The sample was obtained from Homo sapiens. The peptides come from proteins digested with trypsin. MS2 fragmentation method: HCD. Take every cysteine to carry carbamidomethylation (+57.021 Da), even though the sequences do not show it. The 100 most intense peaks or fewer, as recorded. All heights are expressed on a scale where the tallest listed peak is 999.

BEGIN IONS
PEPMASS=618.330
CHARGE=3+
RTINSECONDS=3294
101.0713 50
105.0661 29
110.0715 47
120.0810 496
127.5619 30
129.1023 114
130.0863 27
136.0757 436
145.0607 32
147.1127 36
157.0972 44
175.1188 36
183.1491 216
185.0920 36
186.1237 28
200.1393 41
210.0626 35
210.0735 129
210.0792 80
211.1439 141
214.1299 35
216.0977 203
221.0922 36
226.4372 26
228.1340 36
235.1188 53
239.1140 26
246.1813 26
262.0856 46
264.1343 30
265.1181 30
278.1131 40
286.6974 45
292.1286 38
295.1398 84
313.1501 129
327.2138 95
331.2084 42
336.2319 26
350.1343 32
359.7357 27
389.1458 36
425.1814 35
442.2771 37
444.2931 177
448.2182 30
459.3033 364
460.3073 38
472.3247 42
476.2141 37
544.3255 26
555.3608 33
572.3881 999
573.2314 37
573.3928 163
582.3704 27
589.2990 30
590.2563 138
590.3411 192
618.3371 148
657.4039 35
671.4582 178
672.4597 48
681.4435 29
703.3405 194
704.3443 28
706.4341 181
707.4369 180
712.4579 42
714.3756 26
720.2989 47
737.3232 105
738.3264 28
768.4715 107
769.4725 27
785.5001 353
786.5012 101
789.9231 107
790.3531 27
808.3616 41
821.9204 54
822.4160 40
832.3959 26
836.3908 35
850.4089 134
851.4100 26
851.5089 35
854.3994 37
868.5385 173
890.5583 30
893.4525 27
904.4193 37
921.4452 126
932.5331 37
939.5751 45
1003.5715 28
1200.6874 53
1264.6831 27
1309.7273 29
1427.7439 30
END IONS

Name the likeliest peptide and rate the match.
LPSQYNFAM[Oxidation]NVLGRVK (99%)

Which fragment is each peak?
572.3881 y5; 120.0810 imm F; 136.0757 imm Y; 459.3033 y4; 785.5001 y7; 183.1491 a2; 216.0977 SQ internal; 703.3405 b6; 671.4582 y6; 868.5385 y8-CH4SO; 573.3928 y5 isotope; 211.1439 b2; 590.2563 PSQYN internal; 850.4089 b7; 313.1501 PSQ internal; 921.4452 b8; 129.1023 y1-H2O; 789.9231 y14-CH4SO++; 768.4715 y7-NH3; 737.3232 PSQYNF internal; 786.5012 y7 isotope; 327.2138 LGR internal; 295.1398 PSQ-H2O internal; 821.9204 y14++; 1200.6874 y11-CH4SO; 101.0713 imm Q; 672.4597 y6 isotope; 262.0856 M[Oxidation]N internal; 286.6974 y5++; 939.5751 y9-CH4SO; 157.0972 PS-CO internal; 822.4160 a7; 278.1131 YN internal; 292.1286 QY internal; 460.3073 y4 isotope; 932.5331 y8; 904.4193 b8-NH3; 442.2771 y4-NH3; 476.2141 PSQY internal; 185.0920 PS internal; 147.1127 y1; 425.1814 YNF internal; 214.1299 GR internal; 555.3608 y5-NH3; 589.2990 b5; 1427.7439 y12; 264.1343 QY-CO internal; 704.3443 b6 isotope; 1003.5715 y9; 738.3264 PSQYNF internal isotope; 1264.6831 y11; 130.0863 y1-NH3; 893.4525 a8; 769.4725 y7-NH3 isotope; 246.1813 y2; 851.4100 b7 isotope; 336.2319 y6++; 832.3959 b7-H2O; 714.3756 y12++

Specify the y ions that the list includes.
y1, y2, y4, y5, y6, y7, y8, y9, y11, y12 and y14.